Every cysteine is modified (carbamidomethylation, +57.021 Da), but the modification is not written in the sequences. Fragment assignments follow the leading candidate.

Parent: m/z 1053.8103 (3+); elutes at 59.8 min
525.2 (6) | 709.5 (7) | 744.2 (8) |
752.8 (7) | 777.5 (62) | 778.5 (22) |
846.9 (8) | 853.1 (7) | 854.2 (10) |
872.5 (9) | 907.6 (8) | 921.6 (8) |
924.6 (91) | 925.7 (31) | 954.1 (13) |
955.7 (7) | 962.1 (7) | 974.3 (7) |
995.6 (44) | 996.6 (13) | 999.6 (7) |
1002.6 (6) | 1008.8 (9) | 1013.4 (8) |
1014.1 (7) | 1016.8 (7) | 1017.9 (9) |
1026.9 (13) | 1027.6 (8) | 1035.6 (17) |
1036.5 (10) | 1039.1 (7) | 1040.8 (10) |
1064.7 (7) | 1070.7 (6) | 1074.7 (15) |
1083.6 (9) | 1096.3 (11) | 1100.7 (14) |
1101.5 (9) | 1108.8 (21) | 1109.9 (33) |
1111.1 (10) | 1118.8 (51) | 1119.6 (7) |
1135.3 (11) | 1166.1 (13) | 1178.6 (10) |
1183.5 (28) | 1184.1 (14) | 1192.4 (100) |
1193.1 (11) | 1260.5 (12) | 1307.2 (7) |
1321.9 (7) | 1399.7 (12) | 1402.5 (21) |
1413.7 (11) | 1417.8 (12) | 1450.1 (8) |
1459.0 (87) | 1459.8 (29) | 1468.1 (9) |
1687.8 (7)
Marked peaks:
777.5	y6
924.6	y7
995.6	y8
921.6	y16^2+
954.1	y25^3+
1417.8	b12
709.5	b12^2+
752.8	b13^2+
854.2	b15^2+
1118.8	b20^2+
1192.4	b21^2+
1402.5	b24^2+
1459.0	b25^2+
1399.7	b12-H2O
778.5	y6 13C
925.7	y7 13C
996.6	y8 13C
Best hit: NWETEQKGEESVSMACNALAFPYCIPK
Match confidence: 90%
Chemical formula: C137H207N35O45S3; Monoisotopic mass: 3158.4147 Da; Error: -1.8 ppm; Explained intensity: 54%; Bonds covered: 10 of 26; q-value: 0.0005; Measured neutral mass: 3158.409 Da

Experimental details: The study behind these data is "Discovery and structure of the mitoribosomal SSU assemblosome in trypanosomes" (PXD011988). Biological source: Trypanosoma brucei brucei TREU927. Affinity-purified small subunit assembly intermediate of the Trypanosoma brucei mitochondrial ribosome was analysed by LC-MS/MS to inventory mitoribosomal proteins and maturation factors. The inventory supported a cryo-EM structure. No comparison groups are designed. Reduction (TCEP), alkylation (iodoacetamide), Lys-C and trypsin digestion, Sep-Pak tC18 cleanup; LC-MS/MS on LTQ Orbitrap Elite, 120,000 resolution MS1, ion trap fragmentation. The peptides result from digestion with trypsin. The mass spectrometer was LTQ Orbitrap Elite. Fragments were measured at unit resolution, so match them within 0.5 m/z.